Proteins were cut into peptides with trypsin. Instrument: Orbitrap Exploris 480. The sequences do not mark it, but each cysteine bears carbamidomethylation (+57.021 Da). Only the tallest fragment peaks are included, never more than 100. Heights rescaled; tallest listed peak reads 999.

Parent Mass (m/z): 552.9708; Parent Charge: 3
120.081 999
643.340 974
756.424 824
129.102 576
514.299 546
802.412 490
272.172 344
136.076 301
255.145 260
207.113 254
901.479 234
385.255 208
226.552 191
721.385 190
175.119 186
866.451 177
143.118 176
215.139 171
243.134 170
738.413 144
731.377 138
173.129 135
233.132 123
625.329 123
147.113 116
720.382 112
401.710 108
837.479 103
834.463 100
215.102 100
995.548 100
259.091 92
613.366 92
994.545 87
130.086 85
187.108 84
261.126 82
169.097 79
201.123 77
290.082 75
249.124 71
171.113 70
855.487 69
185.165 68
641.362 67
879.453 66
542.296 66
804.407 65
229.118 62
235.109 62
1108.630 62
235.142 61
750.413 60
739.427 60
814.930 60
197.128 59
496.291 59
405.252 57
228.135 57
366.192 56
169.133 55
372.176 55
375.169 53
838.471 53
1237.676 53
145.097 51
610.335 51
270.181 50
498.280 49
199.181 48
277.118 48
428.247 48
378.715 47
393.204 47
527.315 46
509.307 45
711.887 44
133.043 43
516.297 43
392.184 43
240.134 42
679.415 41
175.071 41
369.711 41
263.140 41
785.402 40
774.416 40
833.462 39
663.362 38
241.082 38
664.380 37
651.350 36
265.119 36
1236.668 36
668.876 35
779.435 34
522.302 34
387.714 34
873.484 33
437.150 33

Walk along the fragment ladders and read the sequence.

Given a precursor m/z of 552.9708 and a charge of 3+, the neutral mass equals 1655.891 Da.

The y series goes from the C-terminus, and its starting value is water plus a proton (19.018):
y1 175.119: +156.101 = R
y2 272.172: +97.053 = P
y3 385.255: +113.083 = L/I
y4 514.299: +129.044 = E
y5 643.340: +129.041 = E
y6 756.424: +113.084 = L/I
y7 855.487: +99.063 = V
Between the last y ion and the whole peptide (MH+): 801.41 = residues left unassigned

Beginning at a proton (1.007), read the b ions from the N-terminus:
b2 261.126: +260.119 = a gap that fits L/I + M(+15.99), or P + Y (order open)
b3 375.169: +114.043 = N
b(n) 731.377: +356.208 = residues left unassigned
b(n) 802.412: +71.035 = A
b(n) 901.479: +99.067 = V

Putting the steps together: [260.119]N[356.208]AVLEELPR. This is not a full sequence. Read L as L or I.

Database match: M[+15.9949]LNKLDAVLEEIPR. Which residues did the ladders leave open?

260.119 = M[+15.9949]L (calculated 260.119)
356.208 = KLD (calculated 356.206)
Whole peptide: calculated 1655.892 Da, measured 1655.891.

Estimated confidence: 99%
Ion assignments:
int(AV-CO)	143.118
int(AV)	171.113
y1	175.119
b2-CH4SO	197.128
int(LD-CO)	201.123
int(LN)	228.135
int(LD)	229.118
a2	233.132
int(EE-H2O)	241.082
b4-H2O++	243.134
y2-NH3	255.145
int(EE)	259.091
b2	261.126
y2	272.172
b6++	366.192
y6-H2O++	369.711
int(LEE)	372.176
b3	375.169
y6++	378.715
y3	385.255
b7++	401.710
y7++	428.247
y4-H2O	496.291
y4	514.299
y5-H2O	625.329
y5	643.340
b6	731.377
y6-H2O	738.413
y6	756.424
a7	774.416
b7	802.412
y7-H2O	837.479
y7-NH3	838.471
y7	855.487
a8	873.484
b8	901.479